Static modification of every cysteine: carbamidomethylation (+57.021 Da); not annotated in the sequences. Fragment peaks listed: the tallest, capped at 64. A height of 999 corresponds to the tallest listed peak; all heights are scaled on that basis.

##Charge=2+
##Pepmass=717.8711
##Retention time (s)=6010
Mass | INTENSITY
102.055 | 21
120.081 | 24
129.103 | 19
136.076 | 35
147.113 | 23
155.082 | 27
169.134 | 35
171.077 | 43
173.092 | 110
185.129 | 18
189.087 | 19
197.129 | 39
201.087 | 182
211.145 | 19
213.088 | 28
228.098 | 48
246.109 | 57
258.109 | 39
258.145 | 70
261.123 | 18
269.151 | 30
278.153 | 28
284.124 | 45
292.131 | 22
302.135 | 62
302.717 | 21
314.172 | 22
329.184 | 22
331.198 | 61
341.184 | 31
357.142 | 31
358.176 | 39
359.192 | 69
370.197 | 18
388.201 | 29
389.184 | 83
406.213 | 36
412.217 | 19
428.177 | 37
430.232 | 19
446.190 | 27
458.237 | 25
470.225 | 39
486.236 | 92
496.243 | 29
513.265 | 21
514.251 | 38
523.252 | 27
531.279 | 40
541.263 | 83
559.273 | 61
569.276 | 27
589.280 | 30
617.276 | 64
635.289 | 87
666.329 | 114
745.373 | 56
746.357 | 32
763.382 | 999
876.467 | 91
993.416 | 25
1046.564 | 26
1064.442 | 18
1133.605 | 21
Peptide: AETSGLIPPYQMK
ID confidence: confident, 99%
Modifications: none
Chemical formula: C64H103N15O20S
Theoretical neutral mass: 1433.7225 Da
Precursor error: +3.6 ppm
Cleavages seen: 11 of 12
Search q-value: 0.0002
From protein: Cytochrome b-c1 complex subunit 7 (CELE_T02H6.11, Q9N5E4)
Position in protein: 116-128
Taxon: Caenorhabditis elegans
Order taken from the database: A1-E2
Peaks accounted for: 147.113 y1, 278.153 y2, 406.213 y3, 569.276 y4, 666.329 y5, 763.382 y6, 876.467 y7, 1046.564 y9, 1133.605 y10, 201.087 b2, 302.135 b3, 446.190 b5, 559.273 b6, 129.103 y1-H2O, 388.201 y3-H2O, 389.184 y3-NH3, 746.357 y6-NH3, 284.124 b3-H2O, 428.177 b5-H2O, 541.263 b6-H2O, 173.092 a2, 531.279 a6, 171.077 int TS-H2O, 189.087 int TS, 211.145 int IP, 228.098 int TSG-H2O, 246.109 int TSG, 258.145 int SGL, 261.123 int PY, 292.131 int YQ, 358.176 int PPY, 359.192 int TSGL, 486.236 int PPYQ, 617.276 int PPYQM, 102.055 imm. E, 136.076 imm. Y

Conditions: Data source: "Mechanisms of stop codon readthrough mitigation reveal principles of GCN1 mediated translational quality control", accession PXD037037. Species in the dataset: Caenorhabditis elegans and Homo sapiens. enzyme=trypsin. How were the spectra acquired? On Q Exactive HF, using HCD.